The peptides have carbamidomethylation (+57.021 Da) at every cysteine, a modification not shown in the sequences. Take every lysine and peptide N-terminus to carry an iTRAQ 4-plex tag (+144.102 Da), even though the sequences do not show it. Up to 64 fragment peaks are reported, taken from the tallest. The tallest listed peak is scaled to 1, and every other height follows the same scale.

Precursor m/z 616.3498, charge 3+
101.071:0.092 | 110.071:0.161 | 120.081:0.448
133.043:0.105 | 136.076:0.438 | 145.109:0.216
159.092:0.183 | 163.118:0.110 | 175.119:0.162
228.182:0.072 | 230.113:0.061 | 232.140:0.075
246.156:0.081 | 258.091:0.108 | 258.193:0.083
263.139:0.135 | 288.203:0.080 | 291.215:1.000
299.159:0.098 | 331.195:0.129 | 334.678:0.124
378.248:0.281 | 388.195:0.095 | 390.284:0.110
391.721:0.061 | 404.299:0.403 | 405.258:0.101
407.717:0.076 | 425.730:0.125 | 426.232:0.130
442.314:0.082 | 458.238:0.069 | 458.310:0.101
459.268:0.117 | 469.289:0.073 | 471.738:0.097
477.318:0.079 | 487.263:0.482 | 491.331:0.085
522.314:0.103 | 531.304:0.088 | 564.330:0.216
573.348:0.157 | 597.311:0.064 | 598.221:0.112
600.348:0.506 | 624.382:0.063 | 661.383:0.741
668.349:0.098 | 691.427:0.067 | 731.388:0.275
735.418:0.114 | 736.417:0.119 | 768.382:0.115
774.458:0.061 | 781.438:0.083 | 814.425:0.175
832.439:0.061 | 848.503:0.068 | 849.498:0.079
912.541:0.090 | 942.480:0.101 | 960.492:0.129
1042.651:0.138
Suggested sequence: ENVIMTQILPCIK (prob. 99%)
Chemical formula: C76[13C]6H143N19[15N]2O22S2; Precursor error: -1.3 ppm; Share of listed intensity explained: 49%; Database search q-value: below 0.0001; Taxon: Mus musculus; Neutral mass: 1846.028 Da
Annotation: 291.215 is y1; 404.299 is y2; 564.330 is y3; 661.383 is y4; 331.195 is y4++; 388.195 is b2; 487.263 is b3; 600.348 is b4; 731.388 is b5; 832.439 is b6; 960.492 is b7; 814.425 is b6-H2O; 942.480 is b7-H2O; 246.156 is a1; 459.268 is a3; 230.113 is TQ internal; 258.091 is PC internal; 101.071 is Imm-Q; 133.043 is Imm-C(cam); 145.109 is intact tag

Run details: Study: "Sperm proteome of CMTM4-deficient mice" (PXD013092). The sample analysed here came from Mus musculus. Conditions of this sample: material: sperm; itraq mix: Cmtm4 knockout and wild type. Proteins were cut into peptides with trypsin. Acquisition was done on Q Exactive.